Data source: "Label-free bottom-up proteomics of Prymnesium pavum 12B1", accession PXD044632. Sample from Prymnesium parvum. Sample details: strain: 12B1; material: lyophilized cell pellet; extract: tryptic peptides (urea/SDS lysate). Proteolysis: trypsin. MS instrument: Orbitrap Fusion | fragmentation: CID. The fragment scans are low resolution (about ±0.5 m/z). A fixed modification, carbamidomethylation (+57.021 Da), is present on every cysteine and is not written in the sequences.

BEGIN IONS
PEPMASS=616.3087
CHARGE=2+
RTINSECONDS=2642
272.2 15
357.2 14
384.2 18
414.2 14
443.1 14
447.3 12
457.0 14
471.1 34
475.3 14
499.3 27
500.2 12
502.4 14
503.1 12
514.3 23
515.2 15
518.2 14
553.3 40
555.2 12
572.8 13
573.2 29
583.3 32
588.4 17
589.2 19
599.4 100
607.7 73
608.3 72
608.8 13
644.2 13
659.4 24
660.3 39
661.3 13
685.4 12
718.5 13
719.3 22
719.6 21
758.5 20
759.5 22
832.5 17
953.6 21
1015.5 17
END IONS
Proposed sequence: AADSEVAADAIAK
Est. probability: 0.90
Not ruled out: none close
Mods: none
Molecular formula: C51H86N14O21
Calculated mass: 1230.6092 Da
Error: -5.2 ppm
Intensity explained: 24%
Observed mass: 1230.603 Da
Residues whose order the peaks leave open: A1-E5, A8-K13
Fragment ions: y6 (588.4), y7 (659.4), y8 (758.5), b6 (573.2), b7 (644.2), y5-H2O (499.3), b6-H2O (555.2), parent-H2O²⁺ (607.7), y5-H2O M+1 (500.2)